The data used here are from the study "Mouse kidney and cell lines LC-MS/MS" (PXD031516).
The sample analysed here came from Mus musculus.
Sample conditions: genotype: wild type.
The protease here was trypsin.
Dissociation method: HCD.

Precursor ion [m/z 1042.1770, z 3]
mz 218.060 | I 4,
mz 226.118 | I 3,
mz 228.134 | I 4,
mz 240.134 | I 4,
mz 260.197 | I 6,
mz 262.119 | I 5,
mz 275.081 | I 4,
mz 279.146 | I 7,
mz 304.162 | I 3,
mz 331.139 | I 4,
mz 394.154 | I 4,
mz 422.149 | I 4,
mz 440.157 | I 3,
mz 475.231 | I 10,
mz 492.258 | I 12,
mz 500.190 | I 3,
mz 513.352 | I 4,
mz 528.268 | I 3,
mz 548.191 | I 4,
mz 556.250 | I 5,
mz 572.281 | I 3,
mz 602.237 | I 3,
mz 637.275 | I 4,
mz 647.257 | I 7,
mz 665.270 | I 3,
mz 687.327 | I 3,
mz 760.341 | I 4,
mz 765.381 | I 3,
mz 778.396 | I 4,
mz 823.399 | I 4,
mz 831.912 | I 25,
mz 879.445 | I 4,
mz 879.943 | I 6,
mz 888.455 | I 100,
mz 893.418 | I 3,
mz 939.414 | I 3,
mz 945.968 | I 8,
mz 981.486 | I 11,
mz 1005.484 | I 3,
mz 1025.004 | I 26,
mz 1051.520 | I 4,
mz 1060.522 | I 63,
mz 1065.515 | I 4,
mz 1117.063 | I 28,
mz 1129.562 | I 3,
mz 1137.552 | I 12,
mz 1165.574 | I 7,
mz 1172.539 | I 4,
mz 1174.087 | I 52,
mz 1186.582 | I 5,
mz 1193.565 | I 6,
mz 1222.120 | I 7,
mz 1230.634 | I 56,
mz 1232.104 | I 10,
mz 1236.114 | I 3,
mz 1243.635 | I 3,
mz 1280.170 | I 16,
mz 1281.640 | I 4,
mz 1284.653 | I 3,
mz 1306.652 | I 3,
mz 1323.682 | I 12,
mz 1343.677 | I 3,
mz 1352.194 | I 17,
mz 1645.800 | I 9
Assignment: FGGC(+57.02)GSVLNIASADLPNTGRPFQC(+57.02)IPGYR (prob. 99%)
Elemental formula: C136H210N40O41S2
Theoretical neutral mass: 3123.5019 Da
Precursor mass error: +2.3 ppm
Matched intensity: 82%
Bonds covered: 15 of 28
Protein: tRNA-specific adenosine deaminase 2 (Adat2, Q6P6J0)
Protein's organism: Mus musculus
Measured neutral mass: 3123.509 Da
Residues the ladder does not order: F1-G3, P16-R20, P21-I25, P26-R29
Ion assignments:
internal GC(+57.02) 218.060
internal LN 228.134
b3 262.119
internal GGC(+57.02) 275.081
a4 394.154
b4 422.149
y4-NH3 475.231
y4 492.258
b6-H2O 548.191
a7 637.275
b7-H2O 647.257
b7 665.270
b8-H2O 760.341
y14-NH3 2+ 823.399
y14 2+ 831.912
y15-H2O 2+ 879.445
y15-NH3 2+ 879.943
y15 2+ 888.455
y16 2+ 945.968
y17 2+ 981.486
b10 1005.484
y18 2+ 1025.004
y19-H2O 2+ 1051.520
y19 2+ 1060.522
y20 2+ 1117.063
y9 1137.552
y21-NH3 2+ 1165.574
y21 2+ 1174.087
y22-NH3 2+ 1222.120
y22 2+ 1230.634
y23 2+ 1280.170
y24 2+ 1323.682
y25-NH3 2+ 1343.677
y25 2+ 1352.194
y14-NH3 1645.800